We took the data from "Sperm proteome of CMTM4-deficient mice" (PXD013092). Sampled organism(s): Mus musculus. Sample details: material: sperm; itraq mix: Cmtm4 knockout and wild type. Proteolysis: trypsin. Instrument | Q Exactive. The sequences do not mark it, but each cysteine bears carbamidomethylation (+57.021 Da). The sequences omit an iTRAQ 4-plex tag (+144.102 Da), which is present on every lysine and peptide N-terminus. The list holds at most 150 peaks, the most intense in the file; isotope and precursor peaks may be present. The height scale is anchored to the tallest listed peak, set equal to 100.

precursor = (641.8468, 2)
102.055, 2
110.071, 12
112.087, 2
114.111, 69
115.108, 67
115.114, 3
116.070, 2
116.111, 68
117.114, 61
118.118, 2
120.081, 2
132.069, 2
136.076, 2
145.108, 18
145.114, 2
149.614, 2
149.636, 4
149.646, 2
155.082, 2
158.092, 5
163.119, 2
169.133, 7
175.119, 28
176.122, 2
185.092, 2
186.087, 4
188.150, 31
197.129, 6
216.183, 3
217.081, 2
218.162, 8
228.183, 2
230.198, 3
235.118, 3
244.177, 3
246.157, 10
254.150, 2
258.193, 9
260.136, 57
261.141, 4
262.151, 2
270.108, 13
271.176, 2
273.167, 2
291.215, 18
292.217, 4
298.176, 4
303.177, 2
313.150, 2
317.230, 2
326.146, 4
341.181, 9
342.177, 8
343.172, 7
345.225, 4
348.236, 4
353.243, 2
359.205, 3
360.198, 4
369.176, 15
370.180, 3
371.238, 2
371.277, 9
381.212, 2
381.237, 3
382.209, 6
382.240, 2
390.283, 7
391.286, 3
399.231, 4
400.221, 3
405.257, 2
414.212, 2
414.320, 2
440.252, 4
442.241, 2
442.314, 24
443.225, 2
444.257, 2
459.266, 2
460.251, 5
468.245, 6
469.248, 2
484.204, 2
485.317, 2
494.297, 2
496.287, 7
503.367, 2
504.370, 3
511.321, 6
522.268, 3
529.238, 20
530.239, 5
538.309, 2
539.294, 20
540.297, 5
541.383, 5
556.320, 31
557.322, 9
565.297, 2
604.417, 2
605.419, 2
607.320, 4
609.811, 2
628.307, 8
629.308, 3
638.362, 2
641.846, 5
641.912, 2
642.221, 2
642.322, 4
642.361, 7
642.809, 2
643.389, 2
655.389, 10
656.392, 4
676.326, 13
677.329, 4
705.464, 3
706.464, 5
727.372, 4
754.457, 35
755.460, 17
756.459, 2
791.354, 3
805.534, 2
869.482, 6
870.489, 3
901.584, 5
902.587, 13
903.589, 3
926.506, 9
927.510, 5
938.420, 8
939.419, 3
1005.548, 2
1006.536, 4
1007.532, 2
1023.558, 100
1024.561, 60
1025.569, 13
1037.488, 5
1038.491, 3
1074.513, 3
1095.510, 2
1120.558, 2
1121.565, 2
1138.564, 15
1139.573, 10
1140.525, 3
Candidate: DPGDVVPVGQR
P(correct): 0.99
Chemical formula: C52[13C]3H91N16[15N]O18
Calculated monoisotopic mass: 1281.6799 Da
Precursor mass error: -0.7 ppm
Matched intensity: 67%
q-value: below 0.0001
From protein: Integral membrane protein 2B (Itm2b, O89051)
Protein's organism: Mus musculus
Assignments:
Imm-R-NH3 112.087
reporter 114.111
reporter 115.108
reporter 115.114
reporter 116.111
reporter 117.114
reporter M+1 118.118
cleaved tag 145.108
PG internal 155.082
y(1)-NH3 158.092
VP-CO internal 169.133
y(1) 175.119
y(1) M+1 176.122
GQ internal 186.087
VP internal 197.129
PVG internal 254.150
b(1) 260.136
b(1) M+1 261.141
PGD internal 270.108
y(2) 303.177
y(3)-NH3 343.172
y(3) 360.198
PGDV internal 369.176
PGDV internal M+1 370.180
PVGQ internal 382.209
b(3) 414.212
y(4)-NH3 442.241
y(4) 459.266
PGDVV internal 468.245
PGDVV internal M+1 469.248
b(4) 529.238
b(4) M+1 530.239
y(5)-NH3 539.294
y(5)-NH3 M+1 540.297
y(5) 556.320
y(5) M+1 557.322
PGDVVP internal 565.297
b(5) 628.307
b(5) M+1 629.308
y(6)-NH3 638.362
precursor^2+ 641.846
y(6) 655.389
y(6) M+1 656.392
b(6) 727.372
y(7) 754.457
y(7) M+1 755.460
y(7) M+2 756.459
y(8) 869.482
y(8) M+1 870.489
y(9) 926.506
y(9) M+1 927.510
y(10)-H2O 1005.548
y(10)-NH3 1006.536
y(10)-NH3 M+1 1007.532
y(10) 1023.558
y(10) M+1 1024.561
y(10) M+2 1025.569